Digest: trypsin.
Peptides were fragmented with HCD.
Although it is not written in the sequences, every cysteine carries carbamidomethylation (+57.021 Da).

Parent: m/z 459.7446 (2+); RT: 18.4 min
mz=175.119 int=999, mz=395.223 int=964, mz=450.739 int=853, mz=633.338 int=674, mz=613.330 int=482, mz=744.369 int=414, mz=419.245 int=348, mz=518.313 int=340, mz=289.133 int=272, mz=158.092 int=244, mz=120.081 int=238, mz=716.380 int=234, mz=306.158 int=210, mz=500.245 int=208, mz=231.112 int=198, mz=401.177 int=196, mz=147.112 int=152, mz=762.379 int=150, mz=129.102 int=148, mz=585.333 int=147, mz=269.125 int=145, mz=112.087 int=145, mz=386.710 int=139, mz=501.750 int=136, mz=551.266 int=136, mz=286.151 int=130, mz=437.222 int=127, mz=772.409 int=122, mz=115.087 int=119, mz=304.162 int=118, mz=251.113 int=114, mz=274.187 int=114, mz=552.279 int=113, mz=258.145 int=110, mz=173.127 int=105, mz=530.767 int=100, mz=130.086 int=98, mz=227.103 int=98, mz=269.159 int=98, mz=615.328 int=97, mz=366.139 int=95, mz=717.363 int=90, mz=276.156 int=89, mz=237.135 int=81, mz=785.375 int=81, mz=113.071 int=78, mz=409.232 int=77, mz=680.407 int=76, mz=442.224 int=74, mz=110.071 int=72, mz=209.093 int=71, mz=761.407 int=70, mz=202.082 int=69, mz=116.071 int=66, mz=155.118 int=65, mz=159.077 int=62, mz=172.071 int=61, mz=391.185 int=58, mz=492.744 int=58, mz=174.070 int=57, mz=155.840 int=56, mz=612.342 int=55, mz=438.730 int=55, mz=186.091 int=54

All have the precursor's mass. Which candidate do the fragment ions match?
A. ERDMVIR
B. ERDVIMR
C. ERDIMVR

B - ERDVIMR.

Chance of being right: 99%
Peak identities: imm. R-NH3 112.087 | y1-NH3 158.092 | y1 175.119 | b2-NH3 269.125 | b2 286.151 | y2-NH3 289.133 | y2 306.158 | y6-NH3++ 386.710 | y6++ 395.223 | b3 401.177 | y3 419.245 | p-H2O++ 450.739 | b4 500.245 | y4 518.313 | a5 585.333 | b5 613.330 | y5-H2O 615.328 | y5 633.338 | a6 716.380 | b6 744.369 | y6-NH3 772.409